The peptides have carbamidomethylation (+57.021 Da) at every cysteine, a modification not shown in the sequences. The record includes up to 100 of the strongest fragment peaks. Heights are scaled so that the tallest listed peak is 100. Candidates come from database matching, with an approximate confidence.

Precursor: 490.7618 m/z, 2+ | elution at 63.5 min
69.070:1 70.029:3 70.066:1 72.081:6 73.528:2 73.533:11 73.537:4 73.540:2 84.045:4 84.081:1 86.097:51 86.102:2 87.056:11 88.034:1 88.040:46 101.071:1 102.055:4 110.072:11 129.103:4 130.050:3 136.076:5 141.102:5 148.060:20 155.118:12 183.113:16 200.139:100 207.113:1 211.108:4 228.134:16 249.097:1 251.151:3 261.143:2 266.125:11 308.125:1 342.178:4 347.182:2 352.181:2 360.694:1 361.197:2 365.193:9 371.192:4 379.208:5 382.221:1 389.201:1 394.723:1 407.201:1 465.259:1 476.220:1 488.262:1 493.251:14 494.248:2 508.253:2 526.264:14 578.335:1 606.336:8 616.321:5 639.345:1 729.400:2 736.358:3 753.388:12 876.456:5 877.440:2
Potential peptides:
  NINIHQLE - 99%
Modifications: none
Theoretical neutral mass: 979.5087 Da
Error: +0.4 ppm
Cleavages seen: 6 of 7
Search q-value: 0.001
Species: Nematostella vectensis
Cleavage: one end was not made by the enzyme
Residues whose order the peaks leave open: N1-I2
Assigned peaks:
* 84.045 = E-18 immonium
* 86.097 = L/I immonium
* 87.056 = a1
* 101.071 = Q immonium
* 102.055 = E immonium
* 110.072 = H immonium
* 130.050 = y1-18
* 148.060 = y1
* 200.139 = a2
* 211.108 = b2-17
* 228.134 = b2
* 251.151 = int IH
* 261.143 = y2
* 266.125 = int HQ
* 342.178 = b3
* 352.181 = b6-17(2+)
* 360.694 = b6(2+)
* 365.193 = int NIH
* 371.192 = y3-18
* 379.208 = int IHQ
* 389.201 = y3
* 493.251 = int NIHQ
* 508.253 = y4-18
* 526.264 = y4
* 639.345 = y5
* 736.358 = y6-17
* 753.388 = y6

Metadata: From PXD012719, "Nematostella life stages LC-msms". The sample under study is from Nematostella vectensis. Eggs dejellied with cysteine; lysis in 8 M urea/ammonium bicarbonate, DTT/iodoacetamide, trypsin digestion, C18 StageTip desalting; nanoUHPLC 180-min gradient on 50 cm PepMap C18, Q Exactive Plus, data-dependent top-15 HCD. The enzyme used for digestion was trypsin. Frag. method: HCD.